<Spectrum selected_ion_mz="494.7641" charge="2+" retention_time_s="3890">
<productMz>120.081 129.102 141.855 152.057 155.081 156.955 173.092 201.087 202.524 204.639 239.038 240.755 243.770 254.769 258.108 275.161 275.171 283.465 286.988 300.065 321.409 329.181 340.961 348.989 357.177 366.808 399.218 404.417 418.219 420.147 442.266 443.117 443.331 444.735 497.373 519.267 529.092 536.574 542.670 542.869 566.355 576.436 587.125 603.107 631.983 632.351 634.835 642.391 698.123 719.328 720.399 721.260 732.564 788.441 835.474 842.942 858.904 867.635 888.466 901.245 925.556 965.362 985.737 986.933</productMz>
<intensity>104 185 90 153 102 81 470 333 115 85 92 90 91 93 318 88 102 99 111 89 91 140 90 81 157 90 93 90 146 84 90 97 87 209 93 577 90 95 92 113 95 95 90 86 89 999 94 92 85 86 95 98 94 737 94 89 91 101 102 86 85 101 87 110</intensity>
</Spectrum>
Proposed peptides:
1) AEGVITGWR, 99%
Molecular formula: C44H69N13O13
Bond coverage: 5 of 8
From protein: Nudix hydrolase domain-containing protein (CHLRE_13g582201v5, A0A2K3D0H1)
Identified fragments: a2+ at 173.092, b2+ at 201.087, b3+ at 258.108, a4+ at 329.181, b4+ at 357.177, y3+ at 418.219, y4+ at 519.267, y5+ at 632.351, y7+ at 788.441

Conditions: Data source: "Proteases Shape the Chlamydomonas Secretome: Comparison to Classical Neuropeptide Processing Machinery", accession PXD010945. Sample organism: Chlamydomonas reinhardtii. Sample details: material: soluble secretome of mating gametes; extract: SDS-PAGE gel slice, tryptic digest. The digestion used trypsin. Data were collected on Orbitrap Fusion.